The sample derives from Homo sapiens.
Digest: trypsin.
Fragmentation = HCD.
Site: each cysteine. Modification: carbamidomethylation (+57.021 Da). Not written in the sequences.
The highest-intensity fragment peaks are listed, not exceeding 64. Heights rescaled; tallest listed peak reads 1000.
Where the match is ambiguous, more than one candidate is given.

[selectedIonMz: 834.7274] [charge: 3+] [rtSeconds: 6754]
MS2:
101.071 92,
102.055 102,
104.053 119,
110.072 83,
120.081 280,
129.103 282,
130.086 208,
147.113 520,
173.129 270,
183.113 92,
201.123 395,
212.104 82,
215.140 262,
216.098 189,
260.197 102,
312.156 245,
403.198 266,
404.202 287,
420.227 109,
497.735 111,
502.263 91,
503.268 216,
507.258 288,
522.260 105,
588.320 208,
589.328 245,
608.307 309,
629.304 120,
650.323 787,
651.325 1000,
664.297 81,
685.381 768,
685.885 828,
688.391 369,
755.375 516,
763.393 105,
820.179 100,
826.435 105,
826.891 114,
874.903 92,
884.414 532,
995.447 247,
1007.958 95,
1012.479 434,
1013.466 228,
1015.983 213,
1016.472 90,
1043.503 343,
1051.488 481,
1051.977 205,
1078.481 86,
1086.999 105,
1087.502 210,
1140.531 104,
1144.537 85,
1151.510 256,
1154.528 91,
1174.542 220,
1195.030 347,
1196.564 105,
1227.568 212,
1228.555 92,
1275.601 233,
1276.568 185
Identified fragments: 101.07 (immonium Q), 102.06 (immonium E), 104.05 (immonium M), 120.08 (immonium F), 129.10 (y1-H2O), 130.09 (y1-NH3), 147.11 (y1), 173.13 (a2), 183.11 (b2-H2O), 201.12 (b2), 216.10 (int SQ), 260.20 (y2), 312.16 (b3-H2O), 403.20 (y3-NH3), 420.23 (y3), 497.74 (y8-H2O^2), 507.26 (y4), 522.26 (b11^2), 608.31 (y5), 629.30 (b13-H2O^2), 755.38 (y6), 884.41 (y7), 995.45 (y8-NH3), 1012.48 (y8), 1015.98 (y18^2), 1043.50 (b11), 1051.49 (y19^2), 1078.48 (y20-NH3^2), 1087.00 (y20^2), 1087.50 (y20^2+i), 1140.53 (y9), 1151.51 (y21^2), 1174.54 (b12), 1195.03 (y22^2), 1227.57 (y10), 1275.60 (b13)
Proposed sequence: LSEAAGRVGSDMTSQQEFTSCLK
Confidence: 99%
Molecular formula: C102H168N30O39S2 | Monoisotopic mass: 2501.1526 Da | Error: +3.1 ppm | Matched intensity: 56% | Backbone bonds with an ion: 17 of 22 | From protein: Peroxisomal biogenesis factor 19 (PEX19, P40855) | Location: 108-130 | Organism: Homo sapiens | Measured neutral mass: 2501.160 Da | Stretches of unproven order: G6-D11